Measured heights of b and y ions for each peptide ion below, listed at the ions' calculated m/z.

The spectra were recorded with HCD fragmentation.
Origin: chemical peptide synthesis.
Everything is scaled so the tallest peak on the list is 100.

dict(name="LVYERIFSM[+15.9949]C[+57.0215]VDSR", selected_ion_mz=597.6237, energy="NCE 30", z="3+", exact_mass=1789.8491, MZ=[175.119, 213.160, 262.151, 377.178, 476.246, 636.277, 643.803, 661.367, 708.324, 774.451, 783.312, 789.856, 839.390, 870.344, 921.519, 1008.551, 1017.413], y=[2, 14, 31, 4, 3, 5, 3, 2, 9, 1, 1, 100, 16, 3, 1, 1, 1], label=["y1+", "b2+", "y2+", "y3+", "y4+", "y5+", "y10++", "b5+", "y11++", "b6+", "y6+", "y12++", "y13++", "y7+", "b7+", "b8+", "y8+"])

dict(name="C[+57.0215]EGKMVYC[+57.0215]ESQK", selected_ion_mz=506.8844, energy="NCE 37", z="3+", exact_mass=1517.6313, MZ=[147.113, 246.127, 275.171, 290.081, 303.622, 326.142, 347.102, 362.203, 407.674, 475.197, 491.246, 514.704, 586.776, 606.237, 615.286, 651.277, 705.306, 814.340, 868.369, 913.408, 1028.400, 1044.449], y=[41, 2, 21, 85, 4, 4, 25, 76, 2, 21, 46, 2, 3, 28, 6, 100, 25, 71, 6, 26, 3, 17], label=["y1+", "y4++", "y2+", "b2+", "b5++", "y5++", "b3+", "y3+", "y6++", "b4+", "y4+", "b8++", "y9++", "b5+", "y10++", "y5+", "b6+", "y6+", "b7+", "y7+", "b8+", "y8+"])

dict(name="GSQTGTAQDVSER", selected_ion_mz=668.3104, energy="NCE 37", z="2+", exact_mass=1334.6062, MZ=[145.061, 175.119, 374.167, 391.194, 490.262, 605.289, 733.348, 804.385, 905.432, 962.454, 1063.501], y=[16, 37, 14, 36, 50, 38, 44, 56, 30, 100, 63], label=["b2+", "y1+", "b4+", "y3+", "y4+", "y5+", "y6+", "y7+", "y8+", "y9+", "y10+"])

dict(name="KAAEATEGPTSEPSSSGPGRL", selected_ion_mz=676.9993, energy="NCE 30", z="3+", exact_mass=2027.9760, MZ=[132.102, 200.139, 221.642, 271.176, 288.203, 351.177, 379.688, 400.219, 428.214, 429.227, 442.277, 471.256, 478.738, 499.299, 522.254, 572.304, 586.331, 586.775, 635.302, 636.315, 664.826, 673.363, 701.346, 758.368, 760.395, 855.421, 857.448, 956.468, 986.490, 1043.500, 1073.522, 1172.543, 1174.570], y=[1, 1, 1, 1, 1, 1, 2, 4, 2, 64, 8, 6, 7, 16, 1, 5, 15, 2, 1, 2, 1, 20, 11, 21, 21, 1, 100, 9, 5, 4, 4, 16, 3], label=["y1+", "b2+", "y4++", "b3+", "y2+", "b7++", "b8++", "b4+", "b9++", "y9++", "y4+", "b5+", "b10++", "y5+", "b11++", "b6+", "y6+", "b12++", "b13++", "y13++", "y14++", "y7+", "b7+", "b8+", "y8+", "b9+", "y9+", "b10+", "y10+", "b11+", "y11+", "b12+", "y12+"])